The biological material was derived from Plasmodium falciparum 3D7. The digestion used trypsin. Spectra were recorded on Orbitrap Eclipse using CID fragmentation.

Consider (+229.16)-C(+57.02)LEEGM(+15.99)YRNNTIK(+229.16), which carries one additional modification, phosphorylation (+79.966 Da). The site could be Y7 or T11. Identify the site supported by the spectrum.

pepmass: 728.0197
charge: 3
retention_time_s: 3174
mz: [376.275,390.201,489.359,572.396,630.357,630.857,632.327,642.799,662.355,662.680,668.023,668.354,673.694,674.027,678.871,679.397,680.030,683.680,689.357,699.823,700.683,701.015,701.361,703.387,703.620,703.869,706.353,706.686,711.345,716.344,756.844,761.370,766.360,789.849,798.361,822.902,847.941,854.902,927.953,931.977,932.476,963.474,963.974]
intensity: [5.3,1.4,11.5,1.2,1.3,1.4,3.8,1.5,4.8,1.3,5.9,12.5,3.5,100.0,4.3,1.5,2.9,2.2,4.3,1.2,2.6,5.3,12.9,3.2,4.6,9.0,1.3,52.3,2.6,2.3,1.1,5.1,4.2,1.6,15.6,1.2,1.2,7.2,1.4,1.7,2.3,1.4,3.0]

So it is T11: (+229.16)-C(+57.02)LEEGM(+15.99)YRNNT(+79.97)IK(+229.16). b_8^2 at 642.799, b_9^2 at 699.823 and b_10^2 at 756.844 will fit T11 but will not fit Y7.

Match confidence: 0.99
Labelled peaks:
- y_1 +K(+229.16), 376.275
- y_2 +I, 489.359
- y_9^2, 711.345
- b_1 +(+229.16)-C(+57.02), 390.201
- b_3 +LE, 632.327
- b_4 +E, 761.370
- b_8^2, 642.799
- b_9^2 +N, 699.823
- b_10^2 +N, 756.844
- y_3-98, 572.396
- y_9-98^2, 662.355
- y_12-98^2, 847.941
- b_11-98^2, 798.361
- b_12-98^2, 854.902
- parent-64^3, 706.686